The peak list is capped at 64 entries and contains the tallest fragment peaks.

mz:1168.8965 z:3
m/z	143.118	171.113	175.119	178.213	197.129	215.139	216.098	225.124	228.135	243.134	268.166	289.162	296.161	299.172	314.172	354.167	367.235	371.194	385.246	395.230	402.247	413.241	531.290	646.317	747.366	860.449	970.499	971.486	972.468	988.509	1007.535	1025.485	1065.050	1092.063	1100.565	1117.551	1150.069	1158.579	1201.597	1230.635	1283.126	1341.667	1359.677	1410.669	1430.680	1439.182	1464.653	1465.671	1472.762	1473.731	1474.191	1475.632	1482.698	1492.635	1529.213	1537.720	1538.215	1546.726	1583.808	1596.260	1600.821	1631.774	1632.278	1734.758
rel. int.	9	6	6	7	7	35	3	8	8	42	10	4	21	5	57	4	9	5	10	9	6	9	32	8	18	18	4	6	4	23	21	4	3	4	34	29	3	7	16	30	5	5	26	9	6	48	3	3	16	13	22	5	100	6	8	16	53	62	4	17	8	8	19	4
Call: [Glu->pyro-Glu]-ELAVQSGN[Deamidated]GTYSDADRGSIQIEIEQLTDEINR (0.90)
PTMs: cyclisation to pyroglutamate on the N-terminus and deamidation on N8
Molecular formula: C146H234N42O58
Precursor error: +0.7 ppm
Intensity explained: 76%
Observed mass: 3503.668 Da
Annotated peaks: 175.119: y1 +R, 289.162: y2 +N, 402.247: y3 +I, 531.290: y4 +E, 646.317: y5 +D, 747.366: y6 +T, 860.449: y7 +L, 988.509: y8 +Q, 1117.551: y9 +E, 1230.635: y10 +I, 1359.677: y11 +E, 1472.762: y12 +I, 1600.821: y13 +Q, 1007.535: y17^2, 1065.050: y18^2 +D, 1100.565: y19^2 +A, 1201.597: y21^2 +SD, 1283.126: y22^2 +Y, 225.124: b2 +[Glu->pyro-Glu]-EL, 296.161: b3 +A, 395.230: b4 +V, 970.499: y8-H2O, 971.486: y8-NH3, 1341.667: y11-H2O, 1583.808: y13-NH3, 1092.063: y19-NH3^2, 1410.669: y25-H2O^2, 1439.182: y26-H2O^2, 1482.698: y27-H2O^2, 1546.726: y28-H2O^2, 1596.260: y29-H2O^2, 1631.774: y30-H2O^2, 1632.278: y30-NH3^2, 197.129: a2, 268.166: a3, 367.235: a4, 143.118: int AV-CO, 171.113: int AV, 215.139: int LT, 216.098: int QS, 228.135: int VQ, 243.134: int IE, 299.172: int AVQ, 371.194: int QIE

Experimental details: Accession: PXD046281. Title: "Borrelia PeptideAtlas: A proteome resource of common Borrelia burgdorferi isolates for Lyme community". Species sampled: Borreliella burgdorferi. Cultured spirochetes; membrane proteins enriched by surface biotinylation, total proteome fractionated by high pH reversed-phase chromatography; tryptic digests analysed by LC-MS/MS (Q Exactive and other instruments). Conditions of this sample: run type: fraction series; strain: B31-5A4; extract: total proteome, high pH reversed-phase fractionation; fraction: fraction 14.